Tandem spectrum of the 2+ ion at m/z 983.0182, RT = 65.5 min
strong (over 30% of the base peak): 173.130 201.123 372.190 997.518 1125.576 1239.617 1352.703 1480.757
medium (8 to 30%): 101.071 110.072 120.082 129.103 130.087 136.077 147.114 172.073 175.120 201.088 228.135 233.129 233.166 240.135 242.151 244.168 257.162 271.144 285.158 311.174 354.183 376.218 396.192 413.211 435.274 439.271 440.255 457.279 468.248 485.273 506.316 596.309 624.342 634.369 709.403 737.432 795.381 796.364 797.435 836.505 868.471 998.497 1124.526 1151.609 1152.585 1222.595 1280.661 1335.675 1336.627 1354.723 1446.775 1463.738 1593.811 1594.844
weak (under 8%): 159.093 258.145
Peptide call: TVGNIQINQEAYQAFLR [99%]
Elemental formula: C87H137N25O27 | Calculated monoisotopic mass: 1964.0116 Da | Explained intensity: 70% | Bond coverage: 14 of 16 | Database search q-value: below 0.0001 | From protein: Translation factor GUF1, mitochondrial (GUF1, P46943) | Protein positions: 628-644 | Protein's organism: Saccharomyces cerevisiae | Precursor neutral mass: 1964.022 Da | Order not fixed by the main ion series: T1-V2, F15-L16
Labelled peaks: 101.071 = Imm-Q, 120.082 = Imm-F, 136.077 = Imm-Y, 172.073 = int GN, 173.130 = a2, 175.120 = y1, 201.088 = int EA, 201.123 = b2, 228.135 = int NI, 240.135 = b3-18, 242.151 = int IQ, 258.145 = b3, 271.144 = int VGN, 285.158 = int GNI, 354.183 = b4-18, 372.190 = b4, 435.274 = y3, 457.279 = a5, 468.248 = b5-17, 485.273 = b5, 506.316 = y4, 596.309 = b6-17, 634.369 = y5, 797.435 = y6, 868.471 = y7, 997.518 = y8, 1125.576 = y9, 1222.595 = y10-17, 1239.617 = y10, 1335.675 = y11-17, 1352.703 = y11, 1463.738 = y12-17, 1480.757 = y12

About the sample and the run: Organism: Saccharomyces cerevisiae. Proteolysis was carried out with trypsin. The fragmentation method was HCD.